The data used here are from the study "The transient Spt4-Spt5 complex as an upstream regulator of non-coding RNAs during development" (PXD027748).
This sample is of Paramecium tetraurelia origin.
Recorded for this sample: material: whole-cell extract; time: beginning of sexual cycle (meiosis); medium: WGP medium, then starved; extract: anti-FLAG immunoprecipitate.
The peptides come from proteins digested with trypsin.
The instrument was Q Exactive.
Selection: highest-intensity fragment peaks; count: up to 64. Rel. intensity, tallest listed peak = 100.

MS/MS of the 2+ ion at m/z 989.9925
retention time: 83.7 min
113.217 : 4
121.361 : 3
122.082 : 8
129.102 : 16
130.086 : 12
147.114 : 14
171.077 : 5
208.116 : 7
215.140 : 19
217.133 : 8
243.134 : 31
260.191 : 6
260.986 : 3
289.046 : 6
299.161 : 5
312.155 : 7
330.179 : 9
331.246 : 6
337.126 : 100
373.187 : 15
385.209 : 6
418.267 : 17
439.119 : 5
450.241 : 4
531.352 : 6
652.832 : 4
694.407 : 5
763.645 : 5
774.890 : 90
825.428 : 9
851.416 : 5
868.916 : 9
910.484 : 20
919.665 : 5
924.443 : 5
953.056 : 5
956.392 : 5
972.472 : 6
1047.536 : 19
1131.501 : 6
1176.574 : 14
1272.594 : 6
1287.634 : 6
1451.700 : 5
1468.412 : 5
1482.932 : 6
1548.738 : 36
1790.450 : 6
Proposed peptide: LESTPFQEHSEYLSALK
Confidence: 99%
Next best: none
Modifications: none; Calculated mass: 1977.9684 Da; Precursor error: +1.0 ppm; Cleavages seen: 12 of 16; Source protein: Small ribosomal subunit protein uS5 (GSPATT00007690001, A0CID8); Taxon: Paramecium tetraurelia; Order taken from the database: L1-E2, S10-E11, S14-L16
Labelled peaks: y1-H2O at 129.10, y1-NH3 at 130.09, y1 at 147.11, a2 at 215.14, b2 at 243.13, b3-H2O at 312.16, internal PFQ at 373.19, y4 at 418.27, y5 at 531.35, y11^2 at 652.83, y6 at 694.41, y13^2 at 774.89, y14^2 at 825.43, y15^2 at 868.92, y8 at 910.48, y16-H2O^2 at 924.44, y9 at 1047.54, y10 at 1176.57, y11-NH3 at 1287.63, y12 at 1451.70